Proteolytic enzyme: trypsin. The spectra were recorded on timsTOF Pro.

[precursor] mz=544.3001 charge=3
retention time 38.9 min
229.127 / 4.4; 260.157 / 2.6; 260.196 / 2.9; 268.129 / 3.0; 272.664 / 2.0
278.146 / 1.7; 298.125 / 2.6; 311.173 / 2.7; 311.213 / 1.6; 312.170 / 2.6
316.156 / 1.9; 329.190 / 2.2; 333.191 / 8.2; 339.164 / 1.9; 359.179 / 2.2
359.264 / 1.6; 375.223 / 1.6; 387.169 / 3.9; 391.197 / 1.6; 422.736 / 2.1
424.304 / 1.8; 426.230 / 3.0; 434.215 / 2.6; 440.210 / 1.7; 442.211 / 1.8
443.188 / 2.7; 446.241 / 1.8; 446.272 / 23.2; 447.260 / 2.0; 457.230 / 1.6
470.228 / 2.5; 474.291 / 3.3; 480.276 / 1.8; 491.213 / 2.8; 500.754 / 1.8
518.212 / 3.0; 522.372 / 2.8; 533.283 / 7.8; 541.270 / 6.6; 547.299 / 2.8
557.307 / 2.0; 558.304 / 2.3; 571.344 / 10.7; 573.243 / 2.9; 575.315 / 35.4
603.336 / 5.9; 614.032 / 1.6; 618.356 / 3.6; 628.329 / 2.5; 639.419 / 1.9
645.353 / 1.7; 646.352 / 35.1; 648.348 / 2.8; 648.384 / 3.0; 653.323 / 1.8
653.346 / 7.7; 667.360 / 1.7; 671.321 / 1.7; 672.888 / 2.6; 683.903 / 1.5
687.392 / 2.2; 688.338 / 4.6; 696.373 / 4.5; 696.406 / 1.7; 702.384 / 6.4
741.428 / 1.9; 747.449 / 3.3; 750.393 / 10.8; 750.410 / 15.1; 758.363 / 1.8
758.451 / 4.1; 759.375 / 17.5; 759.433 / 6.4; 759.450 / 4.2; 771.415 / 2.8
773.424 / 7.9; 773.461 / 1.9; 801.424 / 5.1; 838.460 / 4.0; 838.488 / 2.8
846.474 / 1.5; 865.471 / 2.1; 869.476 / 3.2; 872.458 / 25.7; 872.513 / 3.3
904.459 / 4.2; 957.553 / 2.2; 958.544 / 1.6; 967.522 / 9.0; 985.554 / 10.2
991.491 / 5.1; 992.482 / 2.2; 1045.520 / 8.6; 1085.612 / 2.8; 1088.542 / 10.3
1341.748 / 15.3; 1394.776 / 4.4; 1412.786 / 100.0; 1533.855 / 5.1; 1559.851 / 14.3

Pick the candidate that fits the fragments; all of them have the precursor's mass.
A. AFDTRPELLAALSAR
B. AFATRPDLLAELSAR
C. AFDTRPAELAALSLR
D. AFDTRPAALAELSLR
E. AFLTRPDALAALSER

It is B, AFATRPDLLAELSAR. The b and y ions that match come to 5 for A, 14 for B, 5 for C, 5 for D and 9 for E.

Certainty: 99%
Fragment matches:
- 333.191: y(3)+
- 446.272: y(4)+
- 575.315: y(5)+
- 646.352: y(6)+
- 759.433: y(7)+
- 872.513: y(8)+
- 1341.748: y(12)+
- 1412.786: y(13)+
- 1559.851: y(14)+
- 391.197: b(4)+
- 547.299: b(5)+
- 759.375: b(7)+
- 872.458: b(8)+
- 985.554: b(9)+
- 229.127: y(2)-NH3+
- 557.307: y(5)-H2O+
- 741.428: y(7)-H2O+
- 1394.776: y(13)-H2O+
- 771.415: y(14)-H2O++
- 967.522: b(9)-H2O+
- 957.553: a(9)+